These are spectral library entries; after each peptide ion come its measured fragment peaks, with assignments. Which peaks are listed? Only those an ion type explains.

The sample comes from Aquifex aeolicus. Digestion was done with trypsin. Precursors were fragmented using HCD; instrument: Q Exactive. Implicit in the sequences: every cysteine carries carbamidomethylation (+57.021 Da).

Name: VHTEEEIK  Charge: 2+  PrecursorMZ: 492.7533
209.139	21	a2
231.097	6	internal TE
237.135	92	b2
239.114	5	internal HT
242.186	7	y2-H2O
259.091	6	internal EE
260.197	47	y2
338.184	6	b3
360.139	7	internal TEE
371.229	7	y3-H2O
434.214	47	y7-H2O 2+
443.219	71	y7 2+
483.748	27	precursor-H2O 2+
489.182	24	internal TEEE
518.283	12	y4
596.268	9	b5
647.329	15	y5
707.295	14	b6-H2O
725.310	18	b6
730.363	9	y6-H2O
748.371	100	y6
820.382	6	b7-H2O
838.397	6	b7
885.433	10	y7
Match probability: 99%